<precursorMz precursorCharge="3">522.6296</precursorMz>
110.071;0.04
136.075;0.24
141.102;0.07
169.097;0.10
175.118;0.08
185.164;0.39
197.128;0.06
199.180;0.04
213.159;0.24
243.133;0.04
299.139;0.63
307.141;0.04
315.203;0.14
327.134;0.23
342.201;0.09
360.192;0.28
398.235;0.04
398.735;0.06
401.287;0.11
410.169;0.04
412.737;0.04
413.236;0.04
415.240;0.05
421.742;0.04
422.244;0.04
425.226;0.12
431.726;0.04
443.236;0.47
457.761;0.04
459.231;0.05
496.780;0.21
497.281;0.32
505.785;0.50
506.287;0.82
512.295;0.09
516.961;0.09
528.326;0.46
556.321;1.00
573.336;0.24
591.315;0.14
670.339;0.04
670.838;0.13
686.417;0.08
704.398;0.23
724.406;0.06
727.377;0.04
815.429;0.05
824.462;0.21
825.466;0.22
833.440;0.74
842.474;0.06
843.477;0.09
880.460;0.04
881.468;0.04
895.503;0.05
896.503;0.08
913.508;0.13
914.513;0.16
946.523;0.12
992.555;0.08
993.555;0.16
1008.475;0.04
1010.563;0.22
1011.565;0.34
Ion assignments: 175.118 -> y1 +R; 401.287 -> y3 +IL; 573.336 -> y5 +GD; 686.417 -> y6 +L; 842.474 -> y8 +S[Dehydrated]S; 421.742 -> y8++; 913.508 -> y9 +A; 1010.563 -> y10 +P; 505.785 -> y10++; 443.236 -> b5; 556.321 -> b6 +I; 724.406 -> b8 +PA; 880.460 -> b10 +S[Dehydrated]S; 993.555 -> b11 +L; 497.281 -> b11++; 824.462 -> y8-H2O; 412.737 -> y8-H2O++; 895.503 -> y9-H2O; 992.555 -> y10-H2O; 496.780 -> y10-H2O++; 425.226 -> b5-H2O; 431.726 -> b10-H2O++; 415.240 -> a5; 528.326 -> a6; 516.961 -> precursor-NH3+++; 342.201 -> int. DIL; 413.236 -> y8-H2O++ 13C; 422.244 -> y8++ 13C; 825.466 -> y8-H2O 13C; 881.468 -> b10 13C
Ranked matches:
  RGAGTIPAS[Dehydrated]SLGDILR | weak
  RGAGTIPASS[Dehydrated]LGDILR | weak

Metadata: Organisms in this study: Yarrowia lipolytica and Rhodotorula toruloides. Conditions of this sample: strain: IFO0880; material: cells; method: label-free data-dependent acquisition, Orbitrap Fusion Lumos. The enzyme used for digestion was trypsin. The spectra were recorded with HCD fragmentation.